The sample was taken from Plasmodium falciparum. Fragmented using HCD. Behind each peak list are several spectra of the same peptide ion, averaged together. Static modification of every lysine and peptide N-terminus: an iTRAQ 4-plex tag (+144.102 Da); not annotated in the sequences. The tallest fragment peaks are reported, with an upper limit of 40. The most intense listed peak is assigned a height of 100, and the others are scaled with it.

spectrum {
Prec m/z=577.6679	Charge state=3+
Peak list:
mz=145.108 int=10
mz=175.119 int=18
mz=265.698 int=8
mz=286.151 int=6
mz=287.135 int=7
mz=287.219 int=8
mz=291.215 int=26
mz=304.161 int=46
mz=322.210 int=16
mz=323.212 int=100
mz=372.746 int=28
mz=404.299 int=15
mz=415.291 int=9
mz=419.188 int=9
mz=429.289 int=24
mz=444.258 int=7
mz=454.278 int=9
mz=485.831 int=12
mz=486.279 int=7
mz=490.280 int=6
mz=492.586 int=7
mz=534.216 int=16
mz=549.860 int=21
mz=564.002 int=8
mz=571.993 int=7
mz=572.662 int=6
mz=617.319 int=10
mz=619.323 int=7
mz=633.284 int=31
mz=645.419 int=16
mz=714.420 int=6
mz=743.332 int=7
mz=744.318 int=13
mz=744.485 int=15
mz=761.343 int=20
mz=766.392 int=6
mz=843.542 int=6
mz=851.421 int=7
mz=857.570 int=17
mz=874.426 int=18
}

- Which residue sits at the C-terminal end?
  Arginine (R)

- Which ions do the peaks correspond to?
  whole tag = 145.108 | y1 = 175.119 | b2^2 = 265.698 | y2-H2O = 286.151 | y2-NH3 = 287.135 | y2 = 304.161 | b3^2 = 323.212 | b4^2 = 372.746 | y3 = 419.188 | b5^2 = 429.289 | b6^2 = 485.831 | y4 = 534.216 | b7^2 = 549.860 | p-NH3^3 = 571.993 | y5 = 633.284 | b3 = 645.419 | b10^2 = 714.420 | y6-H2O = 743.332 | y6-NH3 = 744.318 | b4 = 744.485 | y6 = 761.343 | b5 = 857.570 | y7 = 874.426

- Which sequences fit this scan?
    LKDVLLQVDDER, secure

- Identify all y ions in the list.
  y1, y2, y3, y4, y5, y6 and y7.

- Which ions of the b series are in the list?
  b2, b3, b4, b5, b6, b7 and b10.